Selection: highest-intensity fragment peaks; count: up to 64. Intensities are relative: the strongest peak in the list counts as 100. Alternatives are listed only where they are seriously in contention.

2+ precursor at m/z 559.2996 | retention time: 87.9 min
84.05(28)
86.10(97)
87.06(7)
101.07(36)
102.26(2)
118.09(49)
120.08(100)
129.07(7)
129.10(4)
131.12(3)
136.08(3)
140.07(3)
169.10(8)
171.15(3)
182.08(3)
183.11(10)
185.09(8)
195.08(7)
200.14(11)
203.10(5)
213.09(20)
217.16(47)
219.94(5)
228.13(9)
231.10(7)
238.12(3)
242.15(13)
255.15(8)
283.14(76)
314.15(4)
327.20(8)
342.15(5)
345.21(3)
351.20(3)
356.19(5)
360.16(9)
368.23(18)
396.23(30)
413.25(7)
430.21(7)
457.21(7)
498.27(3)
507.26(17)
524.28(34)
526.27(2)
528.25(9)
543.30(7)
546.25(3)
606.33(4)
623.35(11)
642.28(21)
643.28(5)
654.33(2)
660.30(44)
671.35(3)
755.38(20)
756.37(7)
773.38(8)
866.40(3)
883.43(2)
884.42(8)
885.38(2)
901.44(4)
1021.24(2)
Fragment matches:
- y1 +V, 118.09
- y2 +V, 217.16
- y3 +Q, 345.21
- b2 +ET, 231.10
- b5 +FPA, 546.25
- b6 +N, 660.30
- b7 +I, 773.38
- b8 +Q, 901.44
- y3-H2O, 327.20
- b2-H2O, 213.09
- b3-H2O, 360.16
- b4-H2O, 457.21
- b5-H2O, 528.25
- b6-H2O, 642.28
- b6-NH3, 643.28
- b7-H2O, 755.38
- b8-H2O, 883.43
- b8-NH3, 884.42
- a2, 203.10
- PA internal, 169.10
- NI-CO internal, 200.14
- NI internal, 228.13
- IQ internal, 242.15
- PAN internal, 283.14
- NIQ internal, 356.19
- PANI internal, 396.23
- FPAN internal, 430.21
- PANIQ internal, 524.28
- PANIQV internal, 623.35
- Imm-E-H2O, 84.05
- Imm-L/I, 86.10
- Imm-N, 87.06
- Imm-Q, 101.07
- Imm-F, 120.08
What it could be:
#1 ETFPANIQVV: near certain, 99%
Mods: none
Monoisotopic mass: 1116.5815 Da
Mass error: +2.8 ppm
Share of listed intensity explained: 82%
Cleavages seen: 6 of 9
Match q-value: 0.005
Source protein: Proteasome adapter and scaffold protein ECM29 (ECPAS, Q5VYK3)
Protein positions: 349-358
Species: Homo sapiens
Neutral mass: 1116.585 Da
Stretches of unproven order: E1-T2, F3-A5

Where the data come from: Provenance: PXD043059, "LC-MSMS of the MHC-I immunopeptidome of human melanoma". The biological source of the sample is Homo sapiens. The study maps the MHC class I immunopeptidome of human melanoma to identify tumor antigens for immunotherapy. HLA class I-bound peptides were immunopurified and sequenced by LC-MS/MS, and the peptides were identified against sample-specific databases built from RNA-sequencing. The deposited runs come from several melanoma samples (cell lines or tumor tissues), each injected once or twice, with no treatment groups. Recorded for this sample: extract: MHC class I immunoprecipitated peptides. No protease was added before measurement. Instrument: orbitrap.